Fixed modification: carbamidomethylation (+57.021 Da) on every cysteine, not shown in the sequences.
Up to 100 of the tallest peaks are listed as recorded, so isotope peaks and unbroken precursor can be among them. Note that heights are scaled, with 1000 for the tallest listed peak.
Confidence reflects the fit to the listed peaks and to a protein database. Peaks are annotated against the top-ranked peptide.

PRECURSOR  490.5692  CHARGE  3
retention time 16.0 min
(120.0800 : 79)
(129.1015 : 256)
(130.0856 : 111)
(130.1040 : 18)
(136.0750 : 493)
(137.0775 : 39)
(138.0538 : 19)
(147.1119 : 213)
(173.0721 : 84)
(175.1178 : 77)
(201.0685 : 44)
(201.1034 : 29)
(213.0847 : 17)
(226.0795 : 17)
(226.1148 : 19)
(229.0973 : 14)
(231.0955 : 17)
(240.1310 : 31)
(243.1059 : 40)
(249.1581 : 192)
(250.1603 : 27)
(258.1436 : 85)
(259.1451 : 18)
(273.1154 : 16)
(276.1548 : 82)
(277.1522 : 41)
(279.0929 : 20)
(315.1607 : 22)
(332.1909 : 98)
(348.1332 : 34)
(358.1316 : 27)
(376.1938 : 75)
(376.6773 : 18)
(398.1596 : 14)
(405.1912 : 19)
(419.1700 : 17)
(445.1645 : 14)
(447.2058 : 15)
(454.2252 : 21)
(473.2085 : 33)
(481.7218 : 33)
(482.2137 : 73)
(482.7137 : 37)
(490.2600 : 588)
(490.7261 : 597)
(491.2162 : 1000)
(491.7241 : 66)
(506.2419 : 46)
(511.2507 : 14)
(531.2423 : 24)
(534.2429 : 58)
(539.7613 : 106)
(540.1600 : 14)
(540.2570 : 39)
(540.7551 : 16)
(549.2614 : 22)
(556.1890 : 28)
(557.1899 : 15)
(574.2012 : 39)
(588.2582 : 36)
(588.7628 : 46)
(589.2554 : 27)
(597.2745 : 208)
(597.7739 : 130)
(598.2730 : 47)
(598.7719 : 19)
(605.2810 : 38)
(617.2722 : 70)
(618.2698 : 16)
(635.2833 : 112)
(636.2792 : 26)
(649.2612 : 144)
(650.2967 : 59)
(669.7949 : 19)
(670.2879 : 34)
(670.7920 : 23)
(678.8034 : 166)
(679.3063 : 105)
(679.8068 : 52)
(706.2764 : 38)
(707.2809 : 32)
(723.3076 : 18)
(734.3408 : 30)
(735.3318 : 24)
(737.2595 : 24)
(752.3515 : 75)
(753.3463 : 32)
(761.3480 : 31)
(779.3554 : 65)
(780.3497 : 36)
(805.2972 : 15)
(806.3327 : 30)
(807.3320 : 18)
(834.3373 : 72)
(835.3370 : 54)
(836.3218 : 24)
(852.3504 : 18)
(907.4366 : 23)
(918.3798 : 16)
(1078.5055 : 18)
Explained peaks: imm(Y) 136.0750, y1-18 129.1015, y1 147.1119, y10^2 597.2745, a2 249.1581, y11^2 678.8034, y10^2+i 597.7739, y1-17 130.0856, y9^2 539.7613, y11^2+i 679.3063, y2-18 258.1436, y2 276.1548, y6 779.3554, y11^2+2i 679.8068, y10^2+2i 598.2730, b10-18^2 588.7628, b2 277.1522, imm(Y)+i 137.0775, y11-17^2 670.2879, y6-18 761.3480, a2+i 250.1603, y9-17^2 531.2423, y11-17^2+i 670.7920, y7 907.4366, y4 549.2614, y7^2 454.2252, y10^2+3i 598.7719, y11-18^2 669.7949, y2-18+i 259.1451, y1-18+i 130.1040, y9 1078.5055, internal ET 231.0955, internal ET-18 213.0847, y8^2 511.2507
Proposed peptides:
#1 LYDGNKETCIEK	very high
Monoisotopic mass: 1468.6868 Da
Precursor error: -0.7 ppm
Share of listed intensity explained: 38%
Cleavages seen: 9 of 11
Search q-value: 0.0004
Protein's organism: Caenorhabditis elegans
Neutral mass: 1468.686 Da
Order not fixed by the main ion series: E7-T8, C9-I10

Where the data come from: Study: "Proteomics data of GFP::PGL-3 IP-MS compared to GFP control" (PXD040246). Sample source (organism): Caenorhabditis elegans. Conditions of this sample: material: embryos; treatment: heat stress (26 °C); extract: GFP-Trap immunoprecipitation. Enzymatic digestion was performed using trypsin. Acquisition details: instrument Orbitrap Exploris 480, fragmentation HCD.